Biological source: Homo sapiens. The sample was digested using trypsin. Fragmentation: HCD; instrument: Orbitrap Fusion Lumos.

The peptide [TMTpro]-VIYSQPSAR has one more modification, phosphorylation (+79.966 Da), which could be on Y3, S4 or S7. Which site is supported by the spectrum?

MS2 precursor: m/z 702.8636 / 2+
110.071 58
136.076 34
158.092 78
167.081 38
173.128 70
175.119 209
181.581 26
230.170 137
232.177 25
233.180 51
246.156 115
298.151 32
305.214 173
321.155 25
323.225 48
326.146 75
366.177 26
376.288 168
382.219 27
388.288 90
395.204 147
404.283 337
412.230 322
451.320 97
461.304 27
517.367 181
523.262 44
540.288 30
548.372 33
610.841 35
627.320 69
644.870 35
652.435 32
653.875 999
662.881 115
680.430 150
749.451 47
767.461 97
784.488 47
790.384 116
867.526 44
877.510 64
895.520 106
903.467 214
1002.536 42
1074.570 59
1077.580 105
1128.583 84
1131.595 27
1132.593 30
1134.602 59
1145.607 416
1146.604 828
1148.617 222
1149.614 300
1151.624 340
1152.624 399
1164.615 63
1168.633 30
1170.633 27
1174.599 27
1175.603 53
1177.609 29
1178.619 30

The site is S7, that is, [TMTpro]-VIYSQPS[Phospho]AR. A fit to b4 at 767.461 and b5 at 895.520 is obtained with S7 and not with S4. b3 at 680.430, b4 at 767.461 and b5 at 895.520 can be matched with the modification on S7, but not with it on Y3.

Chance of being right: 0.99
Peak annotations: immonium Y (136.076) | y1-NH3 (158.092) | y1 (175.119) | y2 (246.156) | cleaved tag (305.214) | a1 (376.288) | b1 (404.283) | y4-H3PO4 (412.230) | b2 (517.367) | y5-H3PO4 (540.288) | y6-H3PO4 (627.320) | a3 (652.435) | precursor-H3PO4^2+ (653.875) | b3 (680.430) | b4-H2O (749.451) | b4 (767.461) | y7-H3PO4 (790.384) | a5 (867.526) | b5-H2O (877.510) | b5 (895.520) | y8-H3PO4 (903.467)